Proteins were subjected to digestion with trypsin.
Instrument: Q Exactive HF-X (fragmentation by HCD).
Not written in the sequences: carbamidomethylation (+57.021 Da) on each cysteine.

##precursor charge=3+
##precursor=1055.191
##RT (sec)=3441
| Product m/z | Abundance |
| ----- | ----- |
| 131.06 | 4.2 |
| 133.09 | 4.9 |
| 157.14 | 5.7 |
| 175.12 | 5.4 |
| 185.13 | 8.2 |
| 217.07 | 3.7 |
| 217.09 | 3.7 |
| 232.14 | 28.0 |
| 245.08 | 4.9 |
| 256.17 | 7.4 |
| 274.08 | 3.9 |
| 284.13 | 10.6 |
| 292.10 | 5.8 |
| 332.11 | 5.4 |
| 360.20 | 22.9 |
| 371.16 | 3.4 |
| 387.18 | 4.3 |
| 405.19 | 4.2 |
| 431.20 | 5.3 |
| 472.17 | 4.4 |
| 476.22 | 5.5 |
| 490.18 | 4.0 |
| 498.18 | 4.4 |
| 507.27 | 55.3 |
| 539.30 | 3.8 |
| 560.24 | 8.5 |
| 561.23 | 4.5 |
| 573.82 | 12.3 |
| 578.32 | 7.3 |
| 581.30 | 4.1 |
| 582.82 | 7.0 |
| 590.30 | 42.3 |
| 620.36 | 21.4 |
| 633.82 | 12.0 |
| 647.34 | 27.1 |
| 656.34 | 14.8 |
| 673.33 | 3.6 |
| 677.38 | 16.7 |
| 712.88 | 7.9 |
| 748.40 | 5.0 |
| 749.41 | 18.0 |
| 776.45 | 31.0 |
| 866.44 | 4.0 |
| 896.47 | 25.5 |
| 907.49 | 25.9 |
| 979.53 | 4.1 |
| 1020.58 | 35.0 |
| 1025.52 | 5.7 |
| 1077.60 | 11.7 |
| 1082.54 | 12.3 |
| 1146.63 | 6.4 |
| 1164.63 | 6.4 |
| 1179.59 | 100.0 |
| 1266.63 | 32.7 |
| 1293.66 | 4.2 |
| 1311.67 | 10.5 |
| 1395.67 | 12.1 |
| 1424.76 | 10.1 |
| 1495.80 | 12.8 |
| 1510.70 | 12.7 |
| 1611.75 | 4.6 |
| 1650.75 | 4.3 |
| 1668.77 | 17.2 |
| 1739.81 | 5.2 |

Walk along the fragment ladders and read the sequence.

Precursor neutral mass is 3162.551 Da (m/z 1055.191, charge state 3+).

y ladder as read from the C-terminus, with water plus a proton (19.018) as the base:
y1 175.12: +156.10 = R
y2 232.14: +57.02 = G
y3 360.20: +128.06 = Q
y4 507.27: +147.07 = F
y5 620.36: +113.09 = L/I
y6 749.41: +129.05 = E
y7 896.47: +147.06 = F
y8 1025.52: +129.05 = E
y9 1082.54: +57.02 = G
y10 1179.59: +97.05 = P
y11 1266.63: +87.04 = S
y12 1395.67: +129.04 = E
y13 1510.70: +115.03 = D
y14 1611.75: +101.05 = T
y15 1668.77: +57.02 = G
y16 1739.81: +71.04 = A
Subtract the last y ion from the whole peptide (MH+): 1423.75 = a gap that this step does not resolve

In the b series, reading runs from the N-terminus and begins at a proton (1.007):
b2 185.13: +184.12 = possibly A + L/I
b3 256.17: +71.04 = A
b ion 578.32: +322.15 = a gap that this step does not resolve
b ion 677.38: +99.06 = V
b ion 776.45: +99.07 = V
b ion 907.49: +131.04 = M
b ion 1020.58: +113.09 = L/I
b ion 1077.60: +57.02 = G
b ion 1164.63: +87.03 = S
b ion 1311.67: +147.04 = M(+15.99)
b ion 1424.76: +113.09 = L/I
b ion 1495.80: +71.04 = A

So far the sequence reads [184.12]A[322.15]VVMLGSM[Oxidation]LAGTDESPGEFELFQGR, with masses in place of the unread parts. I and L are not distinguished.

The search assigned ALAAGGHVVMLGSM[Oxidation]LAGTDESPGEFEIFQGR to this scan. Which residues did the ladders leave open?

184.12 Da is AL, whose residues add up to 184.121.
322.15 Da is AGGH, whose residues add up to 322.139.
Peptide mass: 3162.511 Da (calculated).

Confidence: secure, 99%
Marked peaks: {"175.12": "y1", "232.14": "y2", "360.20": "y3", "507.27": "y4", "620.36": "y5", "749.41": "y6", "896.47": "y7", "1025.52": "y8", "1082.54": "y9", "1179.59": "y10", "590.30": "y10^2", "1266.63": "y11", "633.82": "y11^2", "1395.67": "y12", "1510.70": "y13", "1611.75": "y14", "1668.77": "y15", "1739.81": "y16", "185.13": "b2", "256.17": "b3", "578.32": "b7", "677.38": "b8", "776.45": "b9", "907.49": "b10", "1020.58": "b11", "1077.60": "b12", "539.30": "b12^2", "1164.63": "b13", "582.82": "b13^2", "1311.67": "b14", "656.34": "b14^2", "1424.76": "b15", "712.88": "b15^2", "1495.80": "b16", "748.40": "b16^2", "581.30": "y10-H2O^2", "1650.75": "y15-H2O", "1146.63": "b13-H2O", "573.82": "b13-H2O^2", "1293.66": "b14-H2O", "647.34": "b14-H2O^2", "157.14": "a2", "217.09": "int(TD)", "245.08": "int(DE)", "284.13": "int(PGE)", "292.10": "int(GSM[Oxidation])", "332.11": "int(DES)", "371.16": "int(ESPG)", "405.19": "int(LGSM[Oxidation])", "431.20": "int(PGEF)", "560.24": "int(PGEFE)", "673.33": "int(PGEFEI)"}